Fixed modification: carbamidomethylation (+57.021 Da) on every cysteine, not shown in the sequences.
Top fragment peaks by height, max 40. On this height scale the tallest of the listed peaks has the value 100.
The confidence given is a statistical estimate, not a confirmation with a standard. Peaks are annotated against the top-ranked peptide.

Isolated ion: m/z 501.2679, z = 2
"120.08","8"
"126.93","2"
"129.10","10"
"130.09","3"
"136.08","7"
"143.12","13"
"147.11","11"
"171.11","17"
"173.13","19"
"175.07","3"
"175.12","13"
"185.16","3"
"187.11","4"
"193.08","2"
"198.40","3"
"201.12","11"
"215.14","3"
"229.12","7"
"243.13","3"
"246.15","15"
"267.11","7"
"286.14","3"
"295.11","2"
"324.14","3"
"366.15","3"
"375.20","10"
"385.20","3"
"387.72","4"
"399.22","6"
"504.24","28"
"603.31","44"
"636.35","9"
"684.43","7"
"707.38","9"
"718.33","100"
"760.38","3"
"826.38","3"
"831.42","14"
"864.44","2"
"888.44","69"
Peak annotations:
mz,ion
175.12,y1
246.15,y2
375.20,y3
504.24,y4
603.31,y5
718.33,y6
831.42,y7
888.44,y8
171.11,b2
399.22,b4
143.12,a2
201.12,int ID-CO
229.12,int ID
286.14,int GID
Shortlist:
  LGIDVEEAR - confident
PTMs: none
Calculated monoisotopic mass: 1000.5189 Da
Mass error: +2.3 ppm
Matched intensity: 72%
Bonds covered: 8 of 8
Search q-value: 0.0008
Measured neutral mass: 1000.521 Da

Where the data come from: The proteins had been digested by trypsin. MS2 fragmentation method: HCD.